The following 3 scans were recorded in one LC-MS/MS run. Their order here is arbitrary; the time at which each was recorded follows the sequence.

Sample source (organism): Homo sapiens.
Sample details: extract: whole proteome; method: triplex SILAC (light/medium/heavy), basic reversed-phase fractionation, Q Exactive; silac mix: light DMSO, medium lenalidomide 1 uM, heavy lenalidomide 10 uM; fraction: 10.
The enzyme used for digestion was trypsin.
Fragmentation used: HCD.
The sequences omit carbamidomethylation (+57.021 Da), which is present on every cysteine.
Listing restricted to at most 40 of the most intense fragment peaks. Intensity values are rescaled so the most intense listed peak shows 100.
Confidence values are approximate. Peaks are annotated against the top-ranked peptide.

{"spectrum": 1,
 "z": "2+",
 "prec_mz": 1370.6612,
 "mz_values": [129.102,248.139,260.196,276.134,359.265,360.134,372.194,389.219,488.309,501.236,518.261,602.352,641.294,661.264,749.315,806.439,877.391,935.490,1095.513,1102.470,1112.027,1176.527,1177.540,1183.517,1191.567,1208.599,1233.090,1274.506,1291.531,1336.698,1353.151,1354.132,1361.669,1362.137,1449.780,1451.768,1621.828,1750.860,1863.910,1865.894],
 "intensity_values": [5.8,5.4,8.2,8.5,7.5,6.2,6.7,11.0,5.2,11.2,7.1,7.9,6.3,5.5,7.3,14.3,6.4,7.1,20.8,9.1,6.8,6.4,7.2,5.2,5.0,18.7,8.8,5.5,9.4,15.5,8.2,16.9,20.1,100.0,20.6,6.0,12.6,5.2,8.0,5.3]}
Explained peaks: 260.196: y2; 359.265: y3; 488.309: y4; 602.352: y5; 806.439: y7; 935.490: y8; 1095.513: y9; 1208.599: y10; 1336.698: y11; 1449.780: y12; 1621.828: y14; 1863.910: y16; 1112.027: y19^2; 1233.090: y21^2; 276.134: b2; 389.219: b3; 518.261: b4; 877.391: b7; 1176.527: b10; 1291.531: b11; 129.102: y1-H2O; 1191.567: y10-NH3; 372.194: b3-NH3; 501.236: b4-NH3; 661.264: b5-NH3; 1102.470: b9-NH3; 1274.506: b11-NH3; 248.139: a2; 1361.669: precursor-H2O^2; 1362.137: precursor-NH3^2; 360.134: int CAQ; 1177.540: b10 13C
Ranking:
* QFLECAQNQGDIKLCEGFNEVLK 99%
tR = 73.3 min

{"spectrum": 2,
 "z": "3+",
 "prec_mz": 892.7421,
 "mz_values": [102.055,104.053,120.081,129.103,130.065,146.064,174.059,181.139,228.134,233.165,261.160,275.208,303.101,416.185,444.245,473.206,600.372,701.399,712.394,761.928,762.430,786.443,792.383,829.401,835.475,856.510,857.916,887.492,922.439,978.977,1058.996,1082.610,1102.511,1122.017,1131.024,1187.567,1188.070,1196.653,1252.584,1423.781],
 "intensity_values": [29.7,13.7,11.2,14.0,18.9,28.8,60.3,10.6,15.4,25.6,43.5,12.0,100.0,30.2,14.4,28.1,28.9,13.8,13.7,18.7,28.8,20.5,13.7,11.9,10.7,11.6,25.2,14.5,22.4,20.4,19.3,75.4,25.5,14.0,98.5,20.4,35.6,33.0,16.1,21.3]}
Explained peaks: 275.208: y2; 600.372: y5; 786.443: y7; 829.401: y15^2; 857.916: y16^2; 922.439: y17^2; 978.977: y18^2; 1058.996: y19^2; 1102.511: y20^2; 1131.024: y21^2; 1187.567: y22^2; 174.059: b1; 303.101: b2; 416.185: b3; 473.206: b4; 129.103: y1-H2O; 712.394: y6-NH3; 792.383: y14-NH3^2; 1122.017: y21-H2O^2; 146.064: a1; 102.055: Imm-E; 104.053: Imm-M; 1188.070: y22^2 13C
Ranking:
* [Acetyl]-MELGSCLEGGREAAEEEGEPEVKK 99%
tR = 57.8 min

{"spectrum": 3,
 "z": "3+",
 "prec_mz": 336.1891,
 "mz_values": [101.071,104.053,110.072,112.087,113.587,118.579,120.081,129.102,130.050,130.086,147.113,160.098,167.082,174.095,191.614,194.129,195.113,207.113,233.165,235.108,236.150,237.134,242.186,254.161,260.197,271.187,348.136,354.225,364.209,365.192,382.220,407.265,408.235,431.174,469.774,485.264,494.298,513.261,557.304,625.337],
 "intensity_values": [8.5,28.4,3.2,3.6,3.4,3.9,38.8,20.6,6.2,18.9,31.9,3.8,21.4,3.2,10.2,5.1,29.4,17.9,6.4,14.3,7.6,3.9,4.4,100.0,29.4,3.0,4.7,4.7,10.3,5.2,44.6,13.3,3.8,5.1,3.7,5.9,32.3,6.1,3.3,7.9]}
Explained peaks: 147.113: y1; 260.197: y2; 407.265: y3; 494.298: y4; 625.337: y5; 254.161: b2; 382.220: b3; 191.614: b3^2; 513.261: b4; 129.102: y1-H2O; 130.086: y1-NH3; 242.186: y2-H2O; 236.150: b2-H2O; 237.134: b2-NH3; 118.579: b2-H2O^2; 364.209: b3-H2O; 365.192: b3-NH3; 354.225: a3; 485.264: a4; 207.113: int SF-CO; 235.108: int SF; 101.071: Imm-Q; 104.053: Imm-M; 112.087: Imm-R-NH3; 120.081: Imm-F
Ranking:
* RPQMSFLK 99%
tR = 35.2 min